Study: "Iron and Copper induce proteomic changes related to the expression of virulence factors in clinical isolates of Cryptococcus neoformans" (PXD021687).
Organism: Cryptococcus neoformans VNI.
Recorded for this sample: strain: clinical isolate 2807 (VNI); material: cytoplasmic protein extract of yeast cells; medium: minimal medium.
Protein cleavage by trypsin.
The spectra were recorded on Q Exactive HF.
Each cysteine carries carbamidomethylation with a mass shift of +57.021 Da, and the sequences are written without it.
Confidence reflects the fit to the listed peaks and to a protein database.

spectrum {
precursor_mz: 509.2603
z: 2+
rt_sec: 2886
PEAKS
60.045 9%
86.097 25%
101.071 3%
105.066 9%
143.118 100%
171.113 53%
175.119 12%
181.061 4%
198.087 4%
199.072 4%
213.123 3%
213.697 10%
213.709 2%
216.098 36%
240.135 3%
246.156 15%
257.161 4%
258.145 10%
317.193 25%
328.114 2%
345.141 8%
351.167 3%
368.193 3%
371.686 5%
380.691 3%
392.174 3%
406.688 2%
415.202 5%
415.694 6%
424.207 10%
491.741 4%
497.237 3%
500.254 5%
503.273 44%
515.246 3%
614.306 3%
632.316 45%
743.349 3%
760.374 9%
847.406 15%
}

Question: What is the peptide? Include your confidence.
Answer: GLSQEWAAR (firm)

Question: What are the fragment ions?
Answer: {"175.12": "y1", "246.16": "y2", "317.19": "y3", "503.27": "y4", "632.32": "y5", "760.37": "y6", "380.69": "y6++", "847.41": "y7", "424.21": "y7++", "171.11": "b2", "258.15": "b3", "515.25": "b5", "614.31": "y5-H2O", "743.35": "y6-NH3", "371.69": "y6-H2O++", "415.20": "y7-H2O++", "415.69": "y7-NH3++", "240.14": "b3-H2O", "368.19": "b4-H2O", "497.24": "b5-H2O", "143.12": "a2", "500.25": "p-H2O++", "198.09": "int. SQ-H2O", "216.10": "int. SQ", "345.14": "int. SQE", "60.05": "S immonium", "86.10": "L/I immonium", "101.07": "Q immonium"}